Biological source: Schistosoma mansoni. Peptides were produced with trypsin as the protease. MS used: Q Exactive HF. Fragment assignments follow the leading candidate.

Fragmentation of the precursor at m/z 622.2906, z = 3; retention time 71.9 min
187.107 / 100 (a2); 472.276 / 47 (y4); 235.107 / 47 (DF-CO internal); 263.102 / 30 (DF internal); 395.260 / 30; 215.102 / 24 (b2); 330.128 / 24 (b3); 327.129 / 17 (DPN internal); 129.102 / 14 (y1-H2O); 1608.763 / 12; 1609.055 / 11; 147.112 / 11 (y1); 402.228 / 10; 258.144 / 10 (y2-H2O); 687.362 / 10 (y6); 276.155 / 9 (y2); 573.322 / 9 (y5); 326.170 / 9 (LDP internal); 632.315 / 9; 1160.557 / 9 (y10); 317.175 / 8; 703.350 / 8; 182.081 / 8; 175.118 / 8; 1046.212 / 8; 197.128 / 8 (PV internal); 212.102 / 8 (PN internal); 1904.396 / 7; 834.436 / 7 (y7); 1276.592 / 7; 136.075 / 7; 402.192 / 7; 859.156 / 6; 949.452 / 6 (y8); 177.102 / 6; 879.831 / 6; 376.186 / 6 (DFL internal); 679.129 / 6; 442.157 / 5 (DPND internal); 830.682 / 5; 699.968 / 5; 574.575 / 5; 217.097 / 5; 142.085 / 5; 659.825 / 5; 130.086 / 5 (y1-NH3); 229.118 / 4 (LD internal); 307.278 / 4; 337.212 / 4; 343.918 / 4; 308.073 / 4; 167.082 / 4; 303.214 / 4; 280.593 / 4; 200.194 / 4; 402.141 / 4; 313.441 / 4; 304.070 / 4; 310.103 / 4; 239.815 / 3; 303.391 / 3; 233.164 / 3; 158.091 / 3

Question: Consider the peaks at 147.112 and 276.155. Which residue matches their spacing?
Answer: The observed gap, 129.043, agrees with the residue mass of glutamate (E), 129.043.

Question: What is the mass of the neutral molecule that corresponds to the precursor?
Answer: With 1.00728 as the proton mass, (m/z − 1.00728) × 3 = 1863.850 Da.

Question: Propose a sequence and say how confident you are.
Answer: DVDFLDPNDFNTPVEK
ID confidence: 0.99
Runners-up: n/a

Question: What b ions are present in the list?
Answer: b2 and b3.

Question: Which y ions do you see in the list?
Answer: y1, y2, y4, y5, y6, y7, y8 and y10.